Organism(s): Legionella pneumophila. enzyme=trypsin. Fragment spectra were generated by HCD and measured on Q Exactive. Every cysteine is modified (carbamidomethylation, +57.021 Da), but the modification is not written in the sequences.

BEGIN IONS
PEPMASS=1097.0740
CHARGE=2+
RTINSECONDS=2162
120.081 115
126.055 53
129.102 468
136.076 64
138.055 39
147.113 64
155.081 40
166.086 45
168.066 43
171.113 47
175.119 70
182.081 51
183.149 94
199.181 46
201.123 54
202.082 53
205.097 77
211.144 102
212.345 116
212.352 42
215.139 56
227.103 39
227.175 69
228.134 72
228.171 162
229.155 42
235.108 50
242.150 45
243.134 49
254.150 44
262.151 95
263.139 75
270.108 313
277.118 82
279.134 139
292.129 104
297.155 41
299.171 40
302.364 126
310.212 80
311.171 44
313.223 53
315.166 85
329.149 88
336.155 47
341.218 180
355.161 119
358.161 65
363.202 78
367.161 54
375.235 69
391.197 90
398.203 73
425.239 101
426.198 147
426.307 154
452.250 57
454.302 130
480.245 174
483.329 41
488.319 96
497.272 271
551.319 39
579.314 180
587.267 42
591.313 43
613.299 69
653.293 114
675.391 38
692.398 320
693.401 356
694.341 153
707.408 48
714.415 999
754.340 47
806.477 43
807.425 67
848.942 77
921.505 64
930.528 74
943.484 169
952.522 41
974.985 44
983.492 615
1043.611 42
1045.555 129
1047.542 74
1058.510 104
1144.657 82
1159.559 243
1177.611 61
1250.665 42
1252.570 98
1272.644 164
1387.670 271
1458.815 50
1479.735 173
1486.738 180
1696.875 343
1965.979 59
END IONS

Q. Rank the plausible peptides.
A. VKPGDPIVDITDNDPELLSR
Estimated probability: 0.99

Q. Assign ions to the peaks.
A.
155.081	internal-PG
175.119	y1
199.181	internal-LL-28
201.123	internal-LS
211.144	b2-17
215.139	internal-IT
227.103	internal-PE
227.175	internal-LL
228.171	b2
243.134	internal-EL
262.151	y2
270.108	internal-PGD
310.212	internal-PIV
367.161	internal-PGDP
375.235	y3
398.203	internal-KPGD
425.239	internal-DPIV
480.245	b5-17
488.319	y4
497.272	b5
579.314	internal-PGDPIV
694.341	y12(2+)
707.408	b7
714.415	y6
806.477	b8
848.942	y15(2+)
921.505	b9
943.484	y8
974.985	y18-17(2+)
983.492	y18(2+)
1047.542	y19(2+)
1058.510	y9
1159.559	y10
1250.665	b12
1272.644	y11
1387.670	y12
1479.735	b14
1486.738	y13
1696.875	y15
1965.979	y18

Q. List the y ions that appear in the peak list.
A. y1, y2, y3, y4, y6, y8, y9, y10, y11, y12, y13, y15, y18 and y19.

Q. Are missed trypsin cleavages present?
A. Missed sites: 0.